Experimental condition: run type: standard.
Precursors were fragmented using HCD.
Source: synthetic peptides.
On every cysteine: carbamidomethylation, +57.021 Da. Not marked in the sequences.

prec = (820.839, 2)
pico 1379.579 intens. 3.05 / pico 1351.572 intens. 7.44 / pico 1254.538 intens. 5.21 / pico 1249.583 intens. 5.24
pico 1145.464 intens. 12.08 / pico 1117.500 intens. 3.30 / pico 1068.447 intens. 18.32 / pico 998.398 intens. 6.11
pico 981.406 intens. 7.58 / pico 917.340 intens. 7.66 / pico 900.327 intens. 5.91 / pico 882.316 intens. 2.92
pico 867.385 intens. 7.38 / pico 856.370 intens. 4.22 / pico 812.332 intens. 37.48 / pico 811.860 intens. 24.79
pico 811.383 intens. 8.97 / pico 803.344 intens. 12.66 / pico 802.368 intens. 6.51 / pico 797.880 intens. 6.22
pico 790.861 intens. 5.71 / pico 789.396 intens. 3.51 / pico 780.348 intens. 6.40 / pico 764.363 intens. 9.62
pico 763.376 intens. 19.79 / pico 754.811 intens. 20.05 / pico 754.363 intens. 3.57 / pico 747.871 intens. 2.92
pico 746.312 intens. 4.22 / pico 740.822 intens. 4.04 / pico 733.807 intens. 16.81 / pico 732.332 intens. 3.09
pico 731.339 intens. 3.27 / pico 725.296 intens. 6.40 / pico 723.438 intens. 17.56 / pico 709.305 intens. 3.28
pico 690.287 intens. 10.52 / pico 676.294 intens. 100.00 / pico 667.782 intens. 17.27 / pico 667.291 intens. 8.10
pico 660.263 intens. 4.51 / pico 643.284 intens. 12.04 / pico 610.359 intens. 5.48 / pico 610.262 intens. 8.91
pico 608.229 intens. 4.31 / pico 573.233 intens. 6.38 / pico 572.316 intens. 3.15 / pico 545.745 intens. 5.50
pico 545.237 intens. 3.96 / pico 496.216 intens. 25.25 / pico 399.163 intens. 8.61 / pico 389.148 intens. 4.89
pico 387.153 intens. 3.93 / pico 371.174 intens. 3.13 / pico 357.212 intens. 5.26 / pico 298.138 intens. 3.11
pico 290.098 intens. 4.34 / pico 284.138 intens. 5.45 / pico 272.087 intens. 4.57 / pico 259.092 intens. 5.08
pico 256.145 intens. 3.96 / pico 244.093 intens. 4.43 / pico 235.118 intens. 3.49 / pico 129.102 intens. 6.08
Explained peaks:
m/z 676.294: y11^2
m/z 812.332: precursor-NH3^2
m/z 496.216: y4
m/z 754.811: b13^2
m/z 1068.447: y9
m/z 667.782: y11-NH3^2
m/z 733.807: y12^2
m/z 1145.464: b10
m/z 643.284: y5
m/z 690.287: b12^2
m/z 399.163: y3
m/z 667.291: y11-H2O^2
m/z 981.406: y8
m/z 1351.572: y11
m/z 867.385: y7
m/z 725.296: y12-NH3^2
m/z 780.348: y6
m/z 573.233: b5
m/z 998.398: b9
m/z 284.138: int PW
m/z 1254.538: y10
m/z 272.087: b3-H2O
m/z 660.263: b6
m/z 244.093: y2-H2O
m/z 290.098: b3
m/z 746.312: b13-NH3^2
m/z 545.237: a5
m/z 256.145: int PW-CO
m/z 387.153: b4
m/z 235.118: int PH
m/z 709.305: int PWSNSH
m/z 371.174: int PWS
m/z 1379.579: b12
Candidates, best first:
1. SSDPWSNSHFPHEN (confidence 0.99)
Explained intensity: 65%; Measured neutral mass: 1639.663 Da; Stretches of unproven order: none